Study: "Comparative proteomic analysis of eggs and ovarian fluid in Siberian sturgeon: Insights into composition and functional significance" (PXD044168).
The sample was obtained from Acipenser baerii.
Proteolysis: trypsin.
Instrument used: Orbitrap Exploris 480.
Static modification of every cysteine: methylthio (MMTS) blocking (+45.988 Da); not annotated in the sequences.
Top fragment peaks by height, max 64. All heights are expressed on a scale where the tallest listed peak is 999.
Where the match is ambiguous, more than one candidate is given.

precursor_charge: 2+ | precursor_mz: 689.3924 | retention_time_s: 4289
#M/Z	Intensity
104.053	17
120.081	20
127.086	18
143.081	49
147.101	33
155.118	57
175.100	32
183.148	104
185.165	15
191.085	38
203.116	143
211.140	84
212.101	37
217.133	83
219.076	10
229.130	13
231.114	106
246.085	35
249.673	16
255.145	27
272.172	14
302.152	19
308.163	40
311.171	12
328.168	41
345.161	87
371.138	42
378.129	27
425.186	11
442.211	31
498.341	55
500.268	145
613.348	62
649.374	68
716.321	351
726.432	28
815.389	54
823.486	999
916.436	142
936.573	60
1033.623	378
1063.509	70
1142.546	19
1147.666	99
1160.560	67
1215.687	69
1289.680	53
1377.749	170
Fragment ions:
* 823.486 = y7
* 1033.623 = y9
* 500.268 = y4
* 231.114 = b2
* 1147.666 = y10
* 345.161 = b3
* 649.374 = int PIIPMP
* 613.348 = y5
* 936.573 = y8
* 212.101 = int NP
* 442.211 = b4
* 726.432 = y6
* 255.145 = y2-NH3
* 104.053 = imm. M
* 272.172 = y2
* 425.186 = b4-NH3
Likeliest peptide: VMNPLPIIPMPR (confidence 99%)
Molecular formula: C63H108N16O14S2
Calculated monoisotopic mass: 1376.7672 Da
Precursor error: +2.2 ppm
Share of listed intensity explained: 52%
Backbone bonds with an ion: 8 of 11
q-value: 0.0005
Protein: Zona pellucida sperm-binding protein 3 (ZP3, A0AAD8CSB6)
Observed mass: 1376.770 Da
Residues the ladder does not order: V1-M2, P9-M10, P11-R12